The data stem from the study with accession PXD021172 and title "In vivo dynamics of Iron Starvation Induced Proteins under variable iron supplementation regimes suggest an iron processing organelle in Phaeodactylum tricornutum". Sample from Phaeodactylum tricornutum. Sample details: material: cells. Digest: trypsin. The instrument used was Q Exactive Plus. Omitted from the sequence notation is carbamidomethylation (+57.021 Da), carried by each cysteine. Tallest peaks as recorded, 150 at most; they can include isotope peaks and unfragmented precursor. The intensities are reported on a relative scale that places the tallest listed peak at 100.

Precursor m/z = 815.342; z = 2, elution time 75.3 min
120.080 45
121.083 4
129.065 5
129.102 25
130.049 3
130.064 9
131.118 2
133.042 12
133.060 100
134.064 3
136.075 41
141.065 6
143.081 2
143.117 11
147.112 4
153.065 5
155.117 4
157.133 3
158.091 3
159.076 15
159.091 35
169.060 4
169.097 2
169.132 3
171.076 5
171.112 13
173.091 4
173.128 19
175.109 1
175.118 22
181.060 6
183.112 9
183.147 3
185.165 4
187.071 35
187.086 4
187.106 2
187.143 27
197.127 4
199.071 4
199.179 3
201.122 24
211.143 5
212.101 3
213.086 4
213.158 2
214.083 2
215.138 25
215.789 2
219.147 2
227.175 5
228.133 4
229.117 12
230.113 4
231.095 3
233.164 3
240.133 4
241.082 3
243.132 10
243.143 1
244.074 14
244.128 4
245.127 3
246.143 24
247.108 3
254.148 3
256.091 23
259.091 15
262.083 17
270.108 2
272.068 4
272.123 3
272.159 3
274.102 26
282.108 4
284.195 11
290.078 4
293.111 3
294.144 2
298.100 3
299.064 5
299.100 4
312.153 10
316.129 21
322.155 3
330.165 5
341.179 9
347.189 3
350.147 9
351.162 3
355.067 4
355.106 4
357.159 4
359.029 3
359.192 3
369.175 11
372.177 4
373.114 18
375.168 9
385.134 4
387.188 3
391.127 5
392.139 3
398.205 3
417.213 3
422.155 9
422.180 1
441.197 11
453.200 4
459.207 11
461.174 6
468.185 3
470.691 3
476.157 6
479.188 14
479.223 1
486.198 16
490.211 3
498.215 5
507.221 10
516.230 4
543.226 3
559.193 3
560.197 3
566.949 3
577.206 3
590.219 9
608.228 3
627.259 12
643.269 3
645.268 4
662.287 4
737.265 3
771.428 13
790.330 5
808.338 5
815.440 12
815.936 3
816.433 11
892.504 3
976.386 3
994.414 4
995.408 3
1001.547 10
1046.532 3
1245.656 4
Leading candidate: GESLEEYWECTLN
P(correct): 99%
Alternative assignments: none
PTMs: only the fixed ones
Elemental formula: C70H100N16O27S
Matched intensity: 41%
From protein: Adenosylhomocysteinase (PHATRDRAFT_18319, B7FT14)
Position in protein: 104-116
Species: Phaeodactylum tricornutum
Termini: one end was not made by the enzyme
Residues the ladder does not order: G1-E2
Identified fragments: 133.06 (y1), 246.14 (y2), 347.19 (y3), 507.22 (y4), 187.07 (b2), 274.10 (b3), 387.19 (b4), 516.23 (b5), 645.27 (b6), 808.34 (b7), 994.41 (b8), 228.13 (y2-18), 229.12 (y2-17), 330.17 (y3-17), 169.06 (b2-18), 256.09 (b3-18), 369.18 (b4-18), 498.22 (b5-18), 627.26 (b6-18), 790.33 (b7-18), 159.08 (a2), 359.19 (a4), 357.16 (int CTL-18), 372.18 (int LEE), 373.11 (int ECT-18), 375.17 (int CTL), 391.13 (int ECT), 422.16 (int EEY), 459.21 (int ESLE), 476.16 (int WEC), 479.19 (int EYW), 577.21 (int WECT), 133.04 (imm(C(cam))), 136.08 (imm(Y)), 159.09 (imm(W)), 134.06 (y1+i)